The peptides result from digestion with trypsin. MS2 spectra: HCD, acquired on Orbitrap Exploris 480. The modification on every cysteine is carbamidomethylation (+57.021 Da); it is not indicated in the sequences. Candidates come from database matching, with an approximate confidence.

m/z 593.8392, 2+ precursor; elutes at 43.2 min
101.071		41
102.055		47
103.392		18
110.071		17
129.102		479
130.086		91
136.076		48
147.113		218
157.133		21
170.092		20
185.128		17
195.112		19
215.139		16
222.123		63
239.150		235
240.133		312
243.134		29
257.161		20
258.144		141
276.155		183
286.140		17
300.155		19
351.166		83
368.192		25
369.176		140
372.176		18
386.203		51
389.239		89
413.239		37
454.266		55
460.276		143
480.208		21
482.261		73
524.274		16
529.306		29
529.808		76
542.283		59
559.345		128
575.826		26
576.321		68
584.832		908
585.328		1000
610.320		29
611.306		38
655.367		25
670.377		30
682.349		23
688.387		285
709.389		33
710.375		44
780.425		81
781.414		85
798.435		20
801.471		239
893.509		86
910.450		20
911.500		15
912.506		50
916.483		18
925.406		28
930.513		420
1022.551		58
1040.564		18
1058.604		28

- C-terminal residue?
  Lysine (K)

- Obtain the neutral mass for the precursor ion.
  In daltons, 1185.664, from (m/z − 1.00728) × 2.

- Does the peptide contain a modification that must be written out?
  No reportable modification.

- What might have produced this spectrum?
  QKEIEVAIEK - 0.99

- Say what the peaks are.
  a1 = 101.071 | immonium E = 102.055 | y1-H2O = 129.102 | y1-NH3 = 130.086 | y1 = 147.113 | int AI-CO = 157.133 | int AI = 185.128 | int EI-CO = 215.139 | b2-H2O = 239.150 | b2-NH3 = 240.133 | int EI = 243.134 | b2 = 257.161 | y2-H2O = 258.144 | y2 = 276.155 | int EVA = 300.155 | b3-H2O = 368.192 | b3-NH3 = 369.176 | int EIE = 372.176 | b3 = 386.203 | y3 = 389.239 | int IEVA = 413.239 | y4 = 460.276 | b4-NH3 = 482.261 | y9++ = 529.808 | y5 = 559.345 | prec-H2O++ = 584.832 | prec-NH3++ = 585.328 | b5-H2O = 610.320 | b5-NH3 = 611.306 | y6-H2O = 670.377 | y6 = 688.387 | b6-H2O = 709.389 | b6-NH3 = 710.375 | b7-H2O = 780.425 | b7-NH3 = 781.414 | b7 = 798.435 | y7 = 801.471 | b8-H2O = 893.509 | y8-H2O = 912.506 | y8 = 930.513 | b9-H2O = 1022.551 | b9 = 1040.564 | y9 = 1058.604